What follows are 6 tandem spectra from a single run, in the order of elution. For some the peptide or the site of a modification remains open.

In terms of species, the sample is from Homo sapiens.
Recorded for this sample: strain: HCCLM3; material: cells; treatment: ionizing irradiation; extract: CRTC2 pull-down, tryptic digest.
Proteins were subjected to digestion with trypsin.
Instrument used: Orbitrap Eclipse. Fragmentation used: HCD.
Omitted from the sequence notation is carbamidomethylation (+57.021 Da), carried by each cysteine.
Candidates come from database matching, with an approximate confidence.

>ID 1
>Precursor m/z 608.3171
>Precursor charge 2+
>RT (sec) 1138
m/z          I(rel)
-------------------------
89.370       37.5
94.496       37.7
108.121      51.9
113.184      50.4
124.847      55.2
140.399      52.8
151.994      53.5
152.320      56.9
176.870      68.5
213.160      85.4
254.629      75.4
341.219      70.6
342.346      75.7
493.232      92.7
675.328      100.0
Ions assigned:
675.328  y7
213.160  b2
341.219  b3
493.232  y10-H2O^2
Sequence: IVQAEGEAEAAK, toss-up, 55%

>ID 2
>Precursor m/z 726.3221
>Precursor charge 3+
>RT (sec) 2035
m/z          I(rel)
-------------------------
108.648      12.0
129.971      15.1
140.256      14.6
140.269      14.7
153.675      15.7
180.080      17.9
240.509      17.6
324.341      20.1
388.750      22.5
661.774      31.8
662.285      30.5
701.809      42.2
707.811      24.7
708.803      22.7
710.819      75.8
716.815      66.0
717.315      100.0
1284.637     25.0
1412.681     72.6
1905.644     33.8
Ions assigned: no assignments
Sequence: none found

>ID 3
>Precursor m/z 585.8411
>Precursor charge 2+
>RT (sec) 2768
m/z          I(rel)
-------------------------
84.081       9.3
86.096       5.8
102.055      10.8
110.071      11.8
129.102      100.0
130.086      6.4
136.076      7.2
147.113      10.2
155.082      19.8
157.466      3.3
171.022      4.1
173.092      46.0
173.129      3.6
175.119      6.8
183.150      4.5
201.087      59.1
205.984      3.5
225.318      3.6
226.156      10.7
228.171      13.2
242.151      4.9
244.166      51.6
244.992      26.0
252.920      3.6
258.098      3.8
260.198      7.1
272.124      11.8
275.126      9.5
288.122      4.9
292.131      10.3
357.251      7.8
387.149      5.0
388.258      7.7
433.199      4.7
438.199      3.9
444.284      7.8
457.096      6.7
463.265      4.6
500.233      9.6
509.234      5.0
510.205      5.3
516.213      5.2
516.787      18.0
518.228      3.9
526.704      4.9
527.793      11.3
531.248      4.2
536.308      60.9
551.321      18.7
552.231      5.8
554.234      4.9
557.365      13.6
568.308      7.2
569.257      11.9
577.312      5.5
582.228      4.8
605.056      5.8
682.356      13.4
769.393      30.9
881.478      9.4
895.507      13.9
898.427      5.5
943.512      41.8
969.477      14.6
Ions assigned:
147.113  y1
244.166  y2
357.251  y3
444.284  y4
557.365  y5
943.512  y9
536.308  y10^2
228.171  b2
129.102  y1-H2O
130.086  y1-NH3
226.156  y2-H2O
527.793  y10-NH3^2
387.149  internal GDVD
84.081  imm. K-NH3
86.096  imm. L/I
Sequence: VKGDVDISLPK, very likely, 90% or VKGDVDVTLPK, long shot, 5%
More than one peptide fits the precursor and some of the fragments.
Likely co-fragmented peptide: AEAESMYQIK (2+, m/z 585.28): b2 201.087, y2 260.198, b3 272.124, y3 388.258, y4 551.321, y5 682.356, y6 769.393, y8 969.477

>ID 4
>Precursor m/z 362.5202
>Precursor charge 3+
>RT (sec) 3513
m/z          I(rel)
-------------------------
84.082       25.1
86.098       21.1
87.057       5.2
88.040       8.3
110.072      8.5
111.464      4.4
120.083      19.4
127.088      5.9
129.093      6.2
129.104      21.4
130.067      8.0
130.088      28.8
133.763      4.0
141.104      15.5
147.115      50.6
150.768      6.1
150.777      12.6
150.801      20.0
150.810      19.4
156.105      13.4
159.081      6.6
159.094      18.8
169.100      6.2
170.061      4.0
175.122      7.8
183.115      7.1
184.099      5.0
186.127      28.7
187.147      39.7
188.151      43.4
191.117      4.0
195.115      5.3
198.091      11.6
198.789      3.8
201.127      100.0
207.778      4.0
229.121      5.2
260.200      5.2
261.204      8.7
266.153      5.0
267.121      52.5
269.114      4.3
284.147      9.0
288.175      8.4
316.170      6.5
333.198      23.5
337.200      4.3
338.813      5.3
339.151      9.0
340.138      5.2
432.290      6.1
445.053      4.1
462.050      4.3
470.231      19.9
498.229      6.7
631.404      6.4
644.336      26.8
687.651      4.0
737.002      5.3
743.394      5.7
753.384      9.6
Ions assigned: no assignments
Sequence: none found

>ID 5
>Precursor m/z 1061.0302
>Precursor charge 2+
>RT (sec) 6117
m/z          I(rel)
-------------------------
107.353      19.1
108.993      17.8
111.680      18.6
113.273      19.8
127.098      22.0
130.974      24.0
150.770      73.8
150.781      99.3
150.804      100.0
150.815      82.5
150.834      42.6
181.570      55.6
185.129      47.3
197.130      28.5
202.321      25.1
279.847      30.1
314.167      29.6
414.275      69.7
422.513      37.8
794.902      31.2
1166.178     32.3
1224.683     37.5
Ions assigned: no assignments
Sequence: not identified

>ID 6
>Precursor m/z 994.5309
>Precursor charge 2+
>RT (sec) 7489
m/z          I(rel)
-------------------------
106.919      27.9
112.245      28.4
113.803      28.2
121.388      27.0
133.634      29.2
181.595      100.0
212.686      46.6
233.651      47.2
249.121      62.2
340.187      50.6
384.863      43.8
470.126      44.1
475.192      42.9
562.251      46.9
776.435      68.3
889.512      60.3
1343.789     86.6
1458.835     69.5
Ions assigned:
776.435  y7
889.512  y8
1343.789  y12
Sequence: SSGQGIDPMLLLTNLGMIK, toss-up, 60%